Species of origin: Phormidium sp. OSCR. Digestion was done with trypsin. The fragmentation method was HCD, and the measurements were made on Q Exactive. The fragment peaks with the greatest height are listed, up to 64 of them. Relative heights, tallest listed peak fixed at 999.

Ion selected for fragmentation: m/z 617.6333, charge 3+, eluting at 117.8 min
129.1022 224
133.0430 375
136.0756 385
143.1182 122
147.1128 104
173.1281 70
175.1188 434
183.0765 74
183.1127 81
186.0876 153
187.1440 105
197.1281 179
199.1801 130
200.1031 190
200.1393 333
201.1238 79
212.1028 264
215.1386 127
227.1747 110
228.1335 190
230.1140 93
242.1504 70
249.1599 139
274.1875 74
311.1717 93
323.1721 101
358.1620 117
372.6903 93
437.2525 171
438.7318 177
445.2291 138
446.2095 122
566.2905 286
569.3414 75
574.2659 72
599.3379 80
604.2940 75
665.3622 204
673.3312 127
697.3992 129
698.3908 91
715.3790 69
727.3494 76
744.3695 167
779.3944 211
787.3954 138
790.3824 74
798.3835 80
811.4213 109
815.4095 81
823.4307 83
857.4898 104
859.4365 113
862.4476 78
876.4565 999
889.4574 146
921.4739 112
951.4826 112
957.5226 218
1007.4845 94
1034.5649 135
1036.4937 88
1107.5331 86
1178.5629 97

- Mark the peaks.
  y1 at 175.1188, y2 at 274.1875, y3 at 437.2525, y4 at 566.2905, y5 at 665.3622, y6 at 779.3944, y7 at 876.4565, y7++ at 438.7318, y8 at 1036.4937, y9 at 1107.5331, y10 at 1178.5629, b2 at 228.1335, b4 at 446.2095, b5 at 574.2659, b6 at 673.3312, b7 at 744.3695, b8 at 815.4095, y7-NH3 at 859.4365, b7-NH3 at 727.3494, b8-NH3 at 798.3835, a2 at 200.1393, int(PN) at 212.1028, int(VAA) at 242.1504, int(PNV) at 311.1717, imm C(cam) at 133.0430, imm Y at 136.0756

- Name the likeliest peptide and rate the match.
  NIAM[Oxidation]QVAAC[Carbamidomethyl]PNVEYVR
Estimated confidence: near certain, 99%